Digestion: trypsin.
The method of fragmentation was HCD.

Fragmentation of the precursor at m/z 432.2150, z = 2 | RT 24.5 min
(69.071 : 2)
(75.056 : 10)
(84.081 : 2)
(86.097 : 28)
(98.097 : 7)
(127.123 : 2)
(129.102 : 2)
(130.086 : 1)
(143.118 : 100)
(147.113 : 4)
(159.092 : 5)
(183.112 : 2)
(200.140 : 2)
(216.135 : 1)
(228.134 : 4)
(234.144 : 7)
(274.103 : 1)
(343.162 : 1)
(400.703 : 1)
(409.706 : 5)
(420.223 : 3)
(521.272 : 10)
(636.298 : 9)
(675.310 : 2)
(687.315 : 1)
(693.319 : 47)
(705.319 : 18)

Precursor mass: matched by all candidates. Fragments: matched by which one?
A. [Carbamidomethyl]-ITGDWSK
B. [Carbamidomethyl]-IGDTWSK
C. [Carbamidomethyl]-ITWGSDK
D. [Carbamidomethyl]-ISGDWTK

B ([Carbamidomethyl]-IGDTWSK).

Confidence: fairly confident, 85%
Peak labels: 147.113 -> y1 | 234.144 -> y2 | 420.223 -> y3 | 521.272 -> y4 | 636.298 -> y5 | 693.319 -> y6 | 228.134 -> b2 | 343.162 -> b3 | 129.102 -> y1-H2O | 130.086 -> y1-NH3 | 216.135 -> y2-H2O | 675.310 -> y6-H2O | 143.118 -> a1 | 200.140 -> a2 | 274.103 -> int. GDT | 84.081 -> immonium K-NH3 | 86.097 -> immonium L/I | 159.092 -> immonium W